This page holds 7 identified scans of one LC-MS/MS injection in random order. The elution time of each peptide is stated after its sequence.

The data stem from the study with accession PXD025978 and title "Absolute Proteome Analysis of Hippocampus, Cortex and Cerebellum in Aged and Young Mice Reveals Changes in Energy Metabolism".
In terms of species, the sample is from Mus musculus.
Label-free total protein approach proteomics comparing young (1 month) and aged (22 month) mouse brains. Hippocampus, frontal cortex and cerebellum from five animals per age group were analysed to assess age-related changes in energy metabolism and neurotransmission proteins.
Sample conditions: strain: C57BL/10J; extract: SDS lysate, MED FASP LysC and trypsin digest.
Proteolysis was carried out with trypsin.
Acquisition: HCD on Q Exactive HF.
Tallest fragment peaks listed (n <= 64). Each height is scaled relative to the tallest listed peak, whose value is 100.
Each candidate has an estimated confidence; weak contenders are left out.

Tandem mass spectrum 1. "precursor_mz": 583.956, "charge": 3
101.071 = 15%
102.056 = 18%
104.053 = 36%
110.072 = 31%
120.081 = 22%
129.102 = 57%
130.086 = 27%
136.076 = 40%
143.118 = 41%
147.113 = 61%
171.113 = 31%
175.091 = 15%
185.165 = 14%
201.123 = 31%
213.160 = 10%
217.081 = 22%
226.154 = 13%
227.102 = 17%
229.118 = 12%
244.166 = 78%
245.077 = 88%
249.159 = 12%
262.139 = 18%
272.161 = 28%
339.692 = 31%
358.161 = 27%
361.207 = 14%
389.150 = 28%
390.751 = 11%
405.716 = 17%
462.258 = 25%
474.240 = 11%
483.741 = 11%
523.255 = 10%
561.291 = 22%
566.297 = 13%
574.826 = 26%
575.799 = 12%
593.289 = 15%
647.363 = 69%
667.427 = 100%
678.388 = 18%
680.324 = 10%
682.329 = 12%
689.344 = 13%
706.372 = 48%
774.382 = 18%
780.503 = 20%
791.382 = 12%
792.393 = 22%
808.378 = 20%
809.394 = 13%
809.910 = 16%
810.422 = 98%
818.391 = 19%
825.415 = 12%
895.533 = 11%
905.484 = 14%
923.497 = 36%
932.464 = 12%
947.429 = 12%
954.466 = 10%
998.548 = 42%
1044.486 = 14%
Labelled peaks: 101.07 -> imm Q, 102.06 -> imm E, 104.05 -> imm M, 120.08 -> imm F, 129.10 -> y1-H2O+, 130.09 -> y1-NH3+, 147.11 -> y1+, 175.09 -> a2+, 262.14 -> y2+, 361.21 -> y3+, 561.29 -> y5+, 593.29 -> b5+, 689.34 -> y6+, 706.37 -> b6+, 774.38 -> y13++, 809.91 -> y14++, 818.39 -> y7+, 932.46 -> b8+, 947.43 -> y8+, 1044.49 -> y9+
Best hit: MASRFLPEEQAEVDK
Match confidence: 0.99
tR = 54.1 min

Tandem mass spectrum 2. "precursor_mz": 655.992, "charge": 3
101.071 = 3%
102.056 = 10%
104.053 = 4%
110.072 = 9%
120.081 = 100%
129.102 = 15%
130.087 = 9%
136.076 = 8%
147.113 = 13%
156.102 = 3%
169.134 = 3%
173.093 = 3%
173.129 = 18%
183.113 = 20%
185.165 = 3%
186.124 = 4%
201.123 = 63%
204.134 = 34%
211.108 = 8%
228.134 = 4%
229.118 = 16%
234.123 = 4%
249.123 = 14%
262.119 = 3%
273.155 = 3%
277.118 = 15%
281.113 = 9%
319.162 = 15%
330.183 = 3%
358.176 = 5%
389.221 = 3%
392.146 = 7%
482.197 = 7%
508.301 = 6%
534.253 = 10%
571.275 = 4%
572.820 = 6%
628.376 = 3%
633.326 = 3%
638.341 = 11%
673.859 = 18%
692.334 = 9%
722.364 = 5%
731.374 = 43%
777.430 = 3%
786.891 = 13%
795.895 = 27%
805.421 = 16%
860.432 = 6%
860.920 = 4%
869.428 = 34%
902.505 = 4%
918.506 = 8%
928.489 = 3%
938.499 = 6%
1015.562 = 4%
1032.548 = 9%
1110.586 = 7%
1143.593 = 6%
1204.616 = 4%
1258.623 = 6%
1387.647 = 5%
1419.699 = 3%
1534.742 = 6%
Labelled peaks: 101.07 -> imm Q, 102.06 -> a1+, 104.05 -> imm M, 120.08 -> imm F, 129.10 -> y1-H2O+, 130.09 -> y1-NH3+, 147.11 -> y1+, 186.12 -> y2-H2O+, 201.12 -> a2+, 204.13 -> y2+, 211.11 -> b2-H2O+, 229.12 -> b2+, 249.12 -> int. FE-CO, 277.12 -> int. FE, 319.16 -> y3+, 358.18 -> b3-H2O+, 392.15 -> int. FED, 508.30 -> y9++, 534.25 -> y5+, 572.82 -> y10++, 633.33 -> y6+, 638.34 -> y11++, 673.86 -> y12++, 722.36 -> y13-H2O++, 731.37 -> y13++, 786.89 -> y14-H2O++, 795.90 -> y14++, 860.43 -> y15-H2O++, 860.92 -> y15-NH3++, 869.43 -> y15++, 902.51 -> y8+
Best hit: EVFEDAMEIRLVSQDGK
Match confidence: 0.99
tR = 86.1 min

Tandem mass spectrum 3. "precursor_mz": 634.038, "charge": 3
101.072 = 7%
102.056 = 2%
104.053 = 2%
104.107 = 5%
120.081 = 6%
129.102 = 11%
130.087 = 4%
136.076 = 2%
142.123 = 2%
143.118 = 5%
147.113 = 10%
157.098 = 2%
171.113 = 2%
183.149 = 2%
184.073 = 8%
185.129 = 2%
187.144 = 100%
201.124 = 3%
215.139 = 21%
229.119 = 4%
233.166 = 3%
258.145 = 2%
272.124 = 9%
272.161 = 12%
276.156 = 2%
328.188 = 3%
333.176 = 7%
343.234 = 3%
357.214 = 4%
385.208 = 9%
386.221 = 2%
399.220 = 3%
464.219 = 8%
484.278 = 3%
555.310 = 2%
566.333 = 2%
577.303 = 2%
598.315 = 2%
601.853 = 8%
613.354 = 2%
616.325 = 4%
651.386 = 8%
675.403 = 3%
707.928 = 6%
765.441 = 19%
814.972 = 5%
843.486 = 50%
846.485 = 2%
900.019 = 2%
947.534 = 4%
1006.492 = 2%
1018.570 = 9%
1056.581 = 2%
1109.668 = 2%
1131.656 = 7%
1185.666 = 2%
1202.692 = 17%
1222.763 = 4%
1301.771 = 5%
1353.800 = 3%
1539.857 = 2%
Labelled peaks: 102.06 -> imm E, 104.05 -> imm M, 129.10 -> y1-H2O+, 130.09 -> y1-NH3+, 143.12 -> int. LG-CO, 147.11 -> y1+, 157.10 -> int. GV, 171.11 -> int. LG, 185.13 -> int. AL, 187.14 -> a2+, 201.12 -> int. DL-CO, 215.14 -> b2+, 229.12 -> int. DL, 258.15 -> y2-H2O+, 272.12 -> int. GVD, 272.16 -> b3+, 276.16 -> y2+, 328.19 -> int. VDL, 333.18 -> y3+, 357.21 -> int. ALAT, 385.21 -> int. LGVD, 464.22 -> y4+, 566.33 -> y10++, 577.30 -> y5+, 601.85 -> y11++, 651.39 -> y12++, 707.93 -> y13++, 765.44 -> y14++, 814.97 -> y15++, 843.49 -> y16++, 846.49 -> y7+, 900.02 -> y17++, 947.53 -> y8+, 1018.57 -> y9+, 1131.66 -> y10+, 1185.67 -> y11-NH3+, 1202.69 -> y11+, 1301.77 -> y12+
Best hit: TLGVDLVALATRIIMGEK
Match confidence: 0.99
tR = 106.1 min

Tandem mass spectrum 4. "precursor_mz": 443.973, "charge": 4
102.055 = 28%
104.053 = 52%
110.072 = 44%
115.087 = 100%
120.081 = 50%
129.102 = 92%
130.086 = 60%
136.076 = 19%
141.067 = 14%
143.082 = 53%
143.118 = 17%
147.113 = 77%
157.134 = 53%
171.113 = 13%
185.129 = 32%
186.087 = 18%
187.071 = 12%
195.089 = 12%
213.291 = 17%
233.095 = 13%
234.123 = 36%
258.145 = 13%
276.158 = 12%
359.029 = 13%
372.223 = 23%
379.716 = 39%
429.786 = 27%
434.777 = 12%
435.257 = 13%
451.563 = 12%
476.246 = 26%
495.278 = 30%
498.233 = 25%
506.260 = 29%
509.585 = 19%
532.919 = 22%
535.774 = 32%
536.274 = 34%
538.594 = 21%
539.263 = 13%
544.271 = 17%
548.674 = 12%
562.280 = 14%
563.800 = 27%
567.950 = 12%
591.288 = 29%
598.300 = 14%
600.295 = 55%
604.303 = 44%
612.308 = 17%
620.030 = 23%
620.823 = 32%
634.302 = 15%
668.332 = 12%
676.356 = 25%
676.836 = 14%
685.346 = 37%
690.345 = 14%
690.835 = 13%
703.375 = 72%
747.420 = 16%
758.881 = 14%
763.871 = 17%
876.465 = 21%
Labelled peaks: 102.06 -> imm E, 110.07 -> imm H, 115.09 -> a2+, 120.08 -> imm F, 129.10 -> y1-H2O+, 130.09 -> y1-NH3+, 143.08 -> b2+, 147.11 -> y1+, 258.15 -> y2-H2O+, 276.16 -> y2+, 495.28 -> y10++, 506.26 -> y14+++, 544.27 -> y15+++, 563.80 -> y11++, 567.95 -> y16+++, 612.31 -> y12-NH3++, 620.82 -> y12++, 676.84 -> y13-NH3++, 685.35 -> y13++, 758.88 -> y14++
Best hit: AANFENHSGRLGATAEK
Match confidence: 0.99
tR = 26.1 min

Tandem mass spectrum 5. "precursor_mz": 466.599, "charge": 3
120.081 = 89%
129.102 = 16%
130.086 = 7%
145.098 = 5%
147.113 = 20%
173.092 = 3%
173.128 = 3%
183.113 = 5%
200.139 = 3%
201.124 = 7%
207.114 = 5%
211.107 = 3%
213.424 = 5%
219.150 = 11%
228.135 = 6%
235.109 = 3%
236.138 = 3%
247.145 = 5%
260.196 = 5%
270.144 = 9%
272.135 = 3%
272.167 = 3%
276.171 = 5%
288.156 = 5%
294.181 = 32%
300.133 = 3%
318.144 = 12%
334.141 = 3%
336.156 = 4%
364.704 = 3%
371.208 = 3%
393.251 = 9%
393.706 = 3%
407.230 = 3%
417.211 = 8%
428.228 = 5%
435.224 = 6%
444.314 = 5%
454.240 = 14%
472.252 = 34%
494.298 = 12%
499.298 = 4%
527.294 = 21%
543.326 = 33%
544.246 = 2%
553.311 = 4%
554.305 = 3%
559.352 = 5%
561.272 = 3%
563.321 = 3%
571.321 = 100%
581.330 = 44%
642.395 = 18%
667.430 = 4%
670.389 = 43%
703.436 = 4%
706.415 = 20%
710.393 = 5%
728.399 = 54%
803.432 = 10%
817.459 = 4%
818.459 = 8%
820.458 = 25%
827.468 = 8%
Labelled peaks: 120.08 -> imm F, 129.10 -> y1-H2O+, 130.09 -> y1-NH3+, 147.11 -> y1+, 173.13 -> int. VT-CO, 183.11 -> int. VT-H2O, 201.12 -> int. VT, 207.11 -> int. FS-CO, 219.15 -> int. VF-CO, 235.11 -> int. FS, 247.15 -> int. VF, 270.14 -> int. STV-H2O, 272.14 -> b2+, 276.17 -> y2-H2O+, 288.16 -> int. STV, 294.18 -> y2+, 318.14 -> int. FST-H2O, 336.16 -> int. FST, 364.70 -> y6++, 371.21 -> b3+, 393.25 -> y3+, 435.22 -> int. VFST, 454.24 -> b4-H2O+, 472.25 -> b4+, 494.30 -> y4+, 543.33 -> a5+, 553.31 -> b5-H2O+, 563.32 -> y5-H2O+, 571.32 -> b5+, 581.33 -> y5+, 642.40 -> a6+, 670.39 -> b6+, 710.39 -> y6-H2O+, 728.40 -> y6+, 817.46 -> b7+, 827.47 -> y7+
Best hit: DRVTVVFSTVFK
Match confidence: 0.99
tR = 88.1 min

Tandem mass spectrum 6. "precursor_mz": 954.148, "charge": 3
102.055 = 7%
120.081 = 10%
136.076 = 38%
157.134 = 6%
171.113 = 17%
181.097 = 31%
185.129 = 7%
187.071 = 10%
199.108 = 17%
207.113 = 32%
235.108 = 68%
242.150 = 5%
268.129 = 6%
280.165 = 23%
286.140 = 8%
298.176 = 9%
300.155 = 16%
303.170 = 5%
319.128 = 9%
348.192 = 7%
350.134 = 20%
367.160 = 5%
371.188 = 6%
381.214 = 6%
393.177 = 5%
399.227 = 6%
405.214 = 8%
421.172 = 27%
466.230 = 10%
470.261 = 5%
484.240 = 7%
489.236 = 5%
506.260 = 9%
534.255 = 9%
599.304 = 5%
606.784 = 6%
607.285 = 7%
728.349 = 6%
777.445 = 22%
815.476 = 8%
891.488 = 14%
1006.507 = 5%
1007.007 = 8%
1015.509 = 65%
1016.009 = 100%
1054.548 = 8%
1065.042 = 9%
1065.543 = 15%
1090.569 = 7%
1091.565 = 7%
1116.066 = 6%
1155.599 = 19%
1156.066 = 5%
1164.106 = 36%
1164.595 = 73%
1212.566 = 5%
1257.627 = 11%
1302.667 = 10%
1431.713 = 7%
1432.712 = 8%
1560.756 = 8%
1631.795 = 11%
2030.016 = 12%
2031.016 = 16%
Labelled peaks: 102.06 -> imm E, 120.08 -> imm F, 136.08 -> imm Y, 157.13 -> int. AI-CO, 171.11 -> int. IG, 181.10 -> int. PT-H2O, 185.13 -> int. AI, 187.07 -> int. GE, 199.11 -> int. PT, 207.11 -> a2+, 235.11 -> b2+, 242.15 -> int. AIG, 268.13 -> int. PST-H2O, 280.17 -> int. PTV-H2O, 286.14 -> int. PST, 298.18 -> int. PTV, 300.16 -> int. IGE, 348.19 -> b3+, 399.23 -> int. PSTL, 405.21 -> b4+, 470.26 -> int. PSTLA, 506.26 -> a5+, 534.26 -> b5+, 599.30 -> int. PSTLAE, 777.45 -> y6+, 891.49 -> y7+, 1006.51 -> y17-H2O++, 1007.01 -> y17-H2O++ 13C, 1015.51 -> b10+, 1054.55 -> y8+, 1065.04 -> y18++, 1065.54 -> y18++ 13C, 1155.60 -> y9+, 1302.67 -> y10+, 1431.71 -> y11+, 1432.71 -> y11+ 13C, 1560.76 -> y12+, 1631.80 -> y13+, 2030.02 -> y17+, 2031.02 -> y17+ 13C
Best hit: YAIGEPTVPSTLAEEFTYNPFMRVK
Match confidence: 0.99
tR = 104.8 min

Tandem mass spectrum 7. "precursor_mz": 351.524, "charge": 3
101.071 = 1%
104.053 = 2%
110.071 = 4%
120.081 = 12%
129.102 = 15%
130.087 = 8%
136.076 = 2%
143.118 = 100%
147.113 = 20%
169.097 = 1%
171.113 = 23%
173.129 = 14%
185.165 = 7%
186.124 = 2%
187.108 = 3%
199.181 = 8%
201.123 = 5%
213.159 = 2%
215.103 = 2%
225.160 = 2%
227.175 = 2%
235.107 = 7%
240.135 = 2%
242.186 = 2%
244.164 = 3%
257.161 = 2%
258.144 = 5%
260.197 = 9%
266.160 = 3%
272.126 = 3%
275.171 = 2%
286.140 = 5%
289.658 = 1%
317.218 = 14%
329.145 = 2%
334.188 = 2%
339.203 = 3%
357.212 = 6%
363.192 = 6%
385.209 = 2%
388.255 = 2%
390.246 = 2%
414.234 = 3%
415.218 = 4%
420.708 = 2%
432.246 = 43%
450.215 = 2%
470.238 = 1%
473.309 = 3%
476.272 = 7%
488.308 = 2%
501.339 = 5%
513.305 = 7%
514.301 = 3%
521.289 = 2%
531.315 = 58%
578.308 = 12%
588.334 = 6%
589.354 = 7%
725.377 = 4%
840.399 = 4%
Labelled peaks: 104.05 -> imm M, 120.08 -> imm F, 129.10 -> y1-H2O+, 130.09 -> y1-NH3+, 147.11 -> y1+, 185.17 -> a2+, 213.16 -> b2+, 289.66 -> y5++, 363.19 -> y6++, 390.25 -> y3+, 420.71 -> y7++, 470.24 -> y8++, 521.29 -> y4+, 578.31 -> y5+, 725.38 -> y6+, 840.40 -> y7+
Best hit: IVDFGMSRK
Match confidence: 0.99
tR = 43.8 min